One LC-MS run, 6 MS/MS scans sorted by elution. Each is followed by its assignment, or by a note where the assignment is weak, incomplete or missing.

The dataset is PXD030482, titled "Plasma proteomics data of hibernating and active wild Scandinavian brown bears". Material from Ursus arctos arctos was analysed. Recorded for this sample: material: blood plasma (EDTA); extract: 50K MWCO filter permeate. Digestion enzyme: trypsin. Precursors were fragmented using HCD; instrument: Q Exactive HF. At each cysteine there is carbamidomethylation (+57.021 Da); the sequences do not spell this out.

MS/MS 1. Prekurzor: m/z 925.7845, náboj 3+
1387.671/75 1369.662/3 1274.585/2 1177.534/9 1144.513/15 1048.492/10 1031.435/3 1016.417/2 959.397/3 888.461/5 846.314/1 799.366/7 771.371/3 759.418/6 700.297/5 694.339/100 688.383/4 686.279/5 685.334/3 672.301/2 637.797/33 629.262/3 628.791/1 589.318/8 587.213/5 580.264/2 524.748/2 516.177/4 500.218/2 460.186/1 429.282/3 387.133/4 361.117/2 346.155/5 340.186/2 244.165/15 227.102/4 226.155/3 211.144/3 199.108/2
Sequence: unassigned
Observed mass: 2774.332 Da

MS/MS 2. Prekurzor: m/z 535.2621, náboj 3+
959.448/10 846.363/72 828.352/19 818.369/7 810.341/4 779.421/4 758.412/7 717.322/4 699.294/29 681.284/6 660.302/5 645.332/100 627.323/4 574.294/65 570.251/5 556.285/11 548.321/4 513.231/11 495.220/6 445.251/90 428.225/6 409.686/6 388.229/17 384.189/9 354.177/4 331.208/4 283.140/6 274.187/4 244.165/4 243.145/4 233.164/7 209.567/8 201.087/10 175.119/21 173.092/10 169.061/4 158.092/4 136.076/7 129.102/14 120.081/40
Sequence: TD[-18.0106]GKEGEFIAEGGGVR - 0.50 / T[-18.0106]DGKEGEFIAEGGGVR - 0.35 / TDGKE[-18.0106]GEFIAEGGGVR - 0.05
Localization is not certain.
Observed mass: 1602.764 Da
Peak assignments (first sequence): 120.081 F immonium, 158.092 y1-NH3, 173.092 internal AE-CO, 175.119 y1, 201.087 internal AE, 274.187 y2, 283.140 internal D[-18.0106]GK, 331.208 y3, 384.189 b4, 388.229 y4, 428.225 y5-NH3, 445.251 y5, 495.220 b5-H2O, 513.231 b5, 556.285 y6-H2O, 570.251 b6, 574.294 y6, 627.323 y7-H2O, 645.332 y7, 681.284 b7-H2O, 699.294 b7, 758.412 y8, 818.369 a8, 828.352 b8-H2O, 846.363 b8, 959.448 b9

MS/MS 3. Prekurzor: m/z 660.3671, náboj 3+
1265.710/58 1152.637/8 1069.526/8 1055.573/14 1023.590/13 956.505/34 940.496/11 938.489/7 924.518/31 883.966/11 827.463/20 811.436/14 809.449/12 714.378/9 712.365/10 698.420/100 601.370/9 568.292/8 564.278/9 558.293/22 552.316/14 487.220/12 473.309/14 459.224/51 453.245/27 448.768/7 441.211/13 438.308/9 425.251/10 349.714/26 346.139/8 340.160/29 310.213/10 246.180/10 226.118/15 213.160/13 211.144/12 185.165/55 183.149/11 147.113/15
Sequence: VLD[-18.0106]EFKPLVEEPQNLVK - 0.65 / VLDE[-18.0106]FKPLVEEPQNLVK - 0.25
Localization is not certain.
Observed mass: 1978.079 Da
Peak assignments (first sequence): 147.113 y1, 183.149 internal PL-CO, 185.165 a2, 211.144 internal PL, 213.160 b2, 226.118 internal PQ, 246.180 y2, 310.213 internal PLV, 340.160 internal PQN, 349.714 y6++, 438.308 internal KPLV, 453.245 internal PQNL, 473.309 y4, 487.220 internal LD[-18.0106]EF, 552.316 internal PQNLV, 601.370 y5, 698.420 y6, 714.378 b6, 809.449 y7-H2O, 811.436 b7, 827.463 y7, 883.966 y15++, 924.518 b8, 938.489 y8-H2O, 956.505 y8, 1023.590 b9, 1055.573 y9, 1152.637 b10, 1265.710 y11

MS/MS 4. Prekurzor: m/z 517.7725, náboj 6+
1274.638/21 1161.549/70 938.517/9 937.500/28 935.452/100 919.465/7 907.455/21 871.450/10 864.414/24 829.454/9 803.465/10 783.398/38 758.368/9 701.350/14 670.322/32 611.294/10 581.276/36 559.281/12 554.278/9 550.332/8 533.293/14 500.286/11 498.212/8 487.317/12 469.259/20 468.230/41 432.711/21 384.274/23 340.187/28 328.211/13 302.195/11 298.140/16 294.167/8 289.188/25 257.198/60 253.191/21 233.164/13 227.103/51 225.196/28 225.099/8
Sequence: FLSHCLLVTLASHHPAEFTPAVHASLDK as its M+3 isotope - 0.60 / something unlisted - 0.40
Observed mass: 3100.591 Da (M+3 peak)
Peak assignments: 233.164 a2, 469.259 y9++, 533.293 y5, 758.368 b6, 871.450 b7

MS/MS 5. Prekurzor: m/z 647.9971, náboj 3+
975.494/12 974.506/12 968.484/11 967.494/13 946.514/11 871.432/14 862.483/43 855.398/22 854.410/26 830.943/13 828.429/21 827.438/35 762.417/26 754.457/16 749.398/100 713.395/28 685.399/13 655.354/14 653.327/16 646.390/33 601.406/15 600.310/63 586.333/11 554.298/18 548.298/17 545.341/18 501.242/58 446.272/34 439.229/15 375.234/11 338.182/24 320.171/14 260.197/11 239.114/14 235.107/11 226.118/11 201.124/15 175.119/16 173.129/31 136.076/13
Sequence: RAGTDVINFLSN[+0.9840]FMDLK - 0.65 / RAGTDVIN[+0.9840]FLSNFMDLK - 0.25
Localization is not certain.
Observed mass: 1940.969 Da
Peak assignments (first sequence): 260.197 y2, 501.242 b5, 600.310 b6, 653.327 y5, 685.399 a7, 713.395 b7, 827.438 b8, 855.398 y7, 946.514 a9, 968.484 y8, 974.506 b9

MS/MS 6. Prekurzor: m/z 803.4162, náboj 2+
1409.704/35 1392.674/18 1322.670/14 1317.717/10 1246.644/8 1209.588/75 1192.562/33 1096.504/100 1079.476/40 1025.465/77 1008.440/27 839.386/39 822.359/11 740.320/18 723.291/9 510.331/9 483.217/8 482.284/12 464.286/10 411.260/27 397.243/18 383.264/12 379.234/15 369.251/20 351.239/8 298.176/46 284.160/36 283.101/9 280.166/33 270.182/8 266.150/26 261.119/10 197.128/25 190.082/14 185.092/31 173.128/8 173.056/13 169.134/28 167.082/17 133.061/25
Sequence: VPSILAWVQETVAGN and a sodium ion in place of a proton (+21.982 Da), position not fixed by the fragments - 0.90
Observed mass: 1604.818 Da
Peak assignments: 133.061 y1, 167.082 internal PS-H2O, 169.134 a2, 173.056 y2-NH3, 185.092 internal PS, 190.082 y2, 197.128 b2, 261.119 y3, 266.150 b3-H2O, 280.166 internal PSI-H2O, 284.160 b3, 298.176 internal PSI, 369.251 a4, 379.234 b4-H2O, 397.243 b4, 411.260 internal PSIL, 510.331 b5, 723.291 y7-NH3, 740.320 y7, 822.359 y8-NH3, 839.386 y8, 1008.440 y9-NH3, 1025.465 y9, 1079.476 y10-NH3, 1096.504 y10, 1192.562 y11-NH3, 1209.588 y11, 1246.644 b11, 1322.670 y12, 1392.674 y13-NH3, 1409.704 y13